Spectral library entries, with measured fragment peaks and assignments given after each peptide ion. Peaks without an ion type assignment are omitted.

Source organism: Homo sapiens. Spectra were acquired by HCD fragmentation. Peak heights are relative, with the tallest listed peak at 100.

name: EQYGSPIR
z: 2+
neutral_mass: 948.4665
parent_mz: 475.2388
mz: [136.075, 145.061, 175.118, 183.149, 211.143, 221.091, 227.642, 240.097, 241.080, 256.152, 258.107, 288.202, 290.112, 308.123, 337.683, 346.688, 368.228, 385.254, 401.713, 403.159, 460.183, 472.286, 511.297, 529.308, 674.359, 675.349, 692.370, 803.399]
intensity: [40, 2, 15, 2, 2, 4, 3, 34, 5, 2, 10, 3, 3, 3, 3, 3, 8, 47, 6, 7, 3, 19, 7, 80, 5, 4, 100, 6]
ann: ["Y immonium", "GS internal", "y1", "PI-CO internal", "PI internal", "YG internal", "y4-H2O++", "b2-H2O", "b2-NH3", "y5-H2O++", "b2", "y2", "YGS-H2O internal", "YGS internal", "y6-H2O++", "y6++", "y3-NH3", "y3", "y7-H2O++", "b3-H2O", "b4-H2O", "y4", "y5-H2O", "y5", "y6-H2O", "y6-NH3", "y6", "y7-NH3"]
Conf.: very strong

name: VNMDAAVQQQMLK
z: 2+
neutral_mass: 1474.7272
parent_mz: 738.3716
mz: [101.072, 129.103, 130.087, 143.118, 147.113, 171.113, 186.124, 197.092, 214.119, 218.098, 219.080, 228.134, 242.151, 246.091, 247.075, 257.125, 258.108, 260.199, 318.113, 345.161, 356.195, 361.118, 389.148, 391.238, 432.155, 443.157, 514.197, 516.223, 519.297, 602.259, 630.320, 647.353, 758.391, 775.418, 874.485, 945.523, 1016.556, 1131.581]
intensity: [5, 36, 32, 4, 58, 6, 13, 23, 100, 4, 3, 7, 5, 16, 11, 10, 13, 21, 12, 7, 4, 16, 4, 13, 12, 6, 4, 3, 12, 14, 12, 18, 15, 37, 41, 40, 26, 27]
ann: ["Q immonium", "y1-H2O", "y1-NH3", "AV-CO internal", "y1", "AV internal", "a2", "b2-NH3", "b2", "NM-CO internal", "MD-CO internal", "VQ internal", "AAV internal", "NM internal", "MD internal", "QQ internal", "DAA internal", "y2", "MDA internal", "b3", "VQQ internal", "NMD internal", "MDAA internal", "y3", "NMDA internal", "b4-NH3", "b5-NH3", "QQQM internal", "y4", "b6", "y5-NH3", "y5", "y6-NH3", "y6", "y7", "y8", "y9", "y10"]
Conf.: very strong

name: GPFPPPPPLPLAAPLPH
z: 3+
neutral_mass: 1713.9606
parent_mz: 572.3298
mz: [110.071, 120.081, 127.087, 155.081, 156.076, 232.138, 235.119, 240.134, 253.129, 282.180, 284.138, 302.149, 308.196, 353.218, 366.214, 371.207, 389.217, 399.202, 405.250, 408.243, 450.271, 463.266, 468.260, 496.255, 502.305, 534.303, 563.354, 565.312, 593.307, 599.355, 605.340, 690.362, 718.427, 815.477, 872.501, 900.497]
intensity: [10, 41, 14, 20, 25, 4, 37, 6, 100, 16, 6, 4, 7, 10, 4, 5, 4, 8, 11, 5, 7, 24, 5, 26, 10, 9, 8, 4, 28, 19, 12, 9, 7, 13, 4, 15]
ann: ["H immonium", "F immonium", "a2", "b2", "y1", "y4++", "y2-H2O", "AAP internal", "y2", "PLA internal", "b3-H2O", "b3", "PPL internal", "PLAA internal", "y3", "a4", "PPPP internal", "b4", "PPPL internal", "y8++", "PLAAP internal", "y4", "a5", "b5", "PPPPL internal", "y5", "PLPLAA internal", "a6", "b6", "PPPPPL internal", "y6", "b7", "y7", "y8", "a9", "b9"]
Conf.: very strong